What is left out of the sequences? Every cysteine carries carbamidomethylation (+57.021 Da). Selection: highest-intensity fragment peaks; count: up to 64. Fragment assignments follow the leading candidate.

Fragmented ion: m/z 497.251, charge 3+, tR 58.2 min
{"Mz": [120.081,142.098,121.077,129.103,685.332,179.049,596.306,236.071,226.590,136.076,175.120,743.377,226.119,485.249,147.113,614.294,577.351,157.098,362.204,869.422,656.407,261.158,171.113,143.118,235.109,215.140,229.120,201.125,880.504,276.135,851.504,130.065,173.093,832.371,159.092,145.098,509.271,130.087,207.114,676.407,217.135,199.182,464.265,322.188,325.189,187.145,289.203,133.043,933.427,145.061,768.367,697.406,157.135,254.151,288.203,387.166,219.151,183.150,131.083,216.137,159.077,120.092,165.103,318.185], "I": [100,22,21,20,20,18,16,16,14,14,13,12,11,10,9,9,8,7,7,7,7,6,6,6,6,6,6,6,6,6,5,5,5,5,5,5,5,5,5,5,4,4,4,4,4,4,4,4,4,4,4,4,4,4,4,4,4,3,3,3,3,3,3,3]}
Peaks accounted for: y1 147.113 | y2 261.158 | y2(2+) 131.083 | y3 362.204 | y4 509.271 | y5 596.306 | y6 743.377 | b2 145.061 | y1-H2O 129.103 | y1-NH3 130.087 | y3-NH3(2+) 173.093 | b3-H2O 226.119 | a3 216.137 | immonium F 120.081
Best match: GSVEFQVFSFTNK, probability 99%
Formula: C69H100N16O21; Calculated monoisotopic mass: 1488.7249 Da; Bonds covered: 7 of 12; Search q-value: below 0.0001; Protein's organism: Arabidopsis thaliana

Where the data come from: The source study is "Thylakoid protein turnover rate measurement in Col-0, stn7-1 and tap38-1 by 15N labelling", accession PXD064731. Sample organism: Arabidopsis thaliana. Recorded for this sample: strain: Col-0; genotype: wild type; treatment: 15N metabolic labelling. Peptides were produced with trypsin as the protease. Measured on Orbitrap Exploris 240 (HCD).